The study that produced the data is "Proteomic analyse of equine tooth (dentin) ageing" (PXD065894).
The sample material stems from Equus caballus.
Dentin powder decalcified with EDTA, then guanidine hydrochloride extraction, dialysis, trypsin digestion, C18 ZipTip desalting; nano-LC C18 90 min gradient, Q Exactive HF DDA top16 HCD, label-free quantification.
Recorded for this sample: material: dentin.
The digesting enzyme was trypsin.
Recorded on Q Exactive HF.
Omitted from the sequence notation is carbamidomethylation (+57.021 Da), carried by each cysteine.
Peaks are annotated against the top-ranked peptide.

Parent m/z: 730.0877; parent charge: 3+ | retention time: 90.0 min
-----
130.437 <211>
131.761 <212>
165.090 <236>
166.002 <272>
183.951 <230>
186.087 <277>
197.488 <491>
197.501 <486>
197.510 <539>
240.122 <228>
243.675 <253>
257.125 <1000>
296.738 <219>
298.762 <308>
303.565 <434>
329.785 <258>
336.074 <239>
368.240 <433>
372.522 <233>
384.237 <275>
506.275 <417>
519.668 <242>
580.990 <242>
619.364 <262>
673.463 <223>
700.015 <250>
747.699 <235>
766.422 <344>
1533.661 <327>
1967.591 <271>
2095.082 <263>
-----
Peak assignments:
ion	m/z
y4	506.275
y5	619.364
y6	766.422
b2	186.087
b3	257.125
Proposed peptide: GQALVVLPLTITTDFIPSFR
Chance of being right: 90%
Modifications: none
From protein: Complement C3 (C3, A0A9L0RG95)
Residues: 583-602
Protein's organism: Equus caballus
Precursor neutral mass: 2187.241 Da
Specificity: one end was not made by the enzyme